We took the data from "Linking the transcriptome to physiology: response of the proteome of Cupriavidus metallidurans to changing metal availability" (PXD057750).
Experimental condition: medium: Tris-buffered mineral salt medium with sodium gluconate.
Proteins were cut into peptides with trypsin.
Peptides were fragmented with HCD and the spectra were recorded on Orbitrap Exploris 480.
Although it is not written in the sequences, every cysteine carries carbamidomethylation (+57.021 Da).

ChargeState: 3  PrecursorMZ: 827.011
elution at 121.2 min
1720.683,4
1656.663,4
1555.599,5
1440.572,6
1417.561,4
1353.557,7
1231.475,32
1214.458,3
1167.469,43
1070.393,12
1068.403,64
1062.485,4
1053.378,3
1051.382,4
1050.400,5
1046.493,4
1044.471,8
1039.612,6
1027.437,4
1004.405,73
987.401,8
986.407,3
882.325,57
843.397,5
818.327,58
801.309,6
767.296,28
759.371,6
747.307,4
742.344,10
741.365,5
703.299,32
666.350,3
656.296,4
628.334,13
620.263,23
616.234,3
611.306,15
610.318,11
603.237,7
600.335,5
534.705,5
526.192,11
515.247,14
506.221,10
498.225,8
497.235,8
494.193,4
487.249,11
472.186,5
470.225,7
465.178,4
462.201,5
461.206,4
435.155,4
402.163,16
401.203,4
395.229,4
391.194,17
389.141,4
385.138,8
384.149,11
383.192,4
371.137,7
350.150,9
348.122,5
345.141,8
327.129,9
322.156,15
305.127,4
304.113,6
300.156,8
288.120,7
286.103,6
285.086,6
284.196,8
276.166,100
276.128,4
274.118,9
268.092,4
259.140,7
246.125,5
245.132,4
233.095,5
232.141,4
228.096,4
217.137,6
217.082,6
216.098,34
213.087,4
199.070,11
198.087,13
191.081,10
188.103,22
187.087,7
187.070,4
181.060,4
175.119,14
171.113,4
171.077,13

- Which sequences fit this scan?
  {"NTEGLLMTDSWYWDM[+15.9949]NDDTR": "99%"}

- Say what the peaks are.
  171.113 (int. GL) | 175.119 (y1) | 187.070 (int. EG) | 188.103 (a2) | 198.087 (b2-H2O) | 199.070 (b2-NH3) | 216.098 (b2) | 217.082 (int. TD) | 217.137 (int. LM-CO) | 233.095 (int. MT) | 245.132 (int. LM) | 246.125 (int. SW-CO) | 259.140 (y2-NH3) | 274.118 (int. SW) | 276.166 (y2) | 284.196 (int. GLL) | 286.103 (int. TDS-H2O) | 288.120 (int. TEG) | 300.156 (int. EGL) | 304.113 (int. TDS) | 322.156 (int. WY-CO) | 327.129 (b3-H2O) | 345.141 (b3) | 348.122 (int. MTD) | 350.150 (int. WY) | 384.149 (y6^2) | 385.138 (b4-NH3) | 391.194 (y3) | 401.203 (int. TEGL) | 402.163 (b4) | 435.155 (int. MTDS) | 461.206 (int. LMTD) | 465.178 (int. YWD) | 487.249 (a5) | 497.235 (b5-H2O) | 498.225 (b5-NH3) | 506.221 (y4) | 515.247 (b5) | 526.192 (y8-NH3^2) | 534.705 (y8^2) | 600.335 (a6) | 603.237 (y5-NH3) | 610.318 (b6-H2O) | 611.306 (b6-NH3) | 616.234 (y9^2) | 620.263 (y5) | 628.334 (b6) | 703.299 (y6-CH4SO) | 741.365 (b7-H2O) | 742.344 (b7-NH3) | 759.371 (b7) | 767.296 (y6) | 801.309 (y12-H2O^2) | 818.327 (y7-CH4SO) | 843.397 (b8-NH3) | 882.325 (y7) | 1004.405 (y8-CH4SO) | 1044.471 (b10-H2O) | 1050.400 (y8-H2O) | 1051.382 (y8-NH3) | 1062.485 (b10) | 1068.403 (y8) | 1167.469 (y9-CH4SO) | 1214.458 (y9-NH3) | 1231.475 (y9) | 1353.557 (y10-CH4SO) | 1417.561 (y10) | 1555.599 (y12-CH4SO) | 1656.663 (y13-CH4SO)

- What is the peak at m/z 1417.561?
  At m/z 1417.561 the ion is y10, which denotes the last 10 residues (WYWDMNDDTR), charge 1+.

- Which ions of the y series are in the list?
  y1, y2, y3, y4, y5, y6, y7, y8, y9 and y10.

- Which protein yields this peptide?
  ABC-type transporter, periplasmic component (Rmet_3518, Q1LHI6), residues 269 to 288.

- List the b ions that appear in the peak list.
  b2, b3, b4, b5, b6, b7 and b10.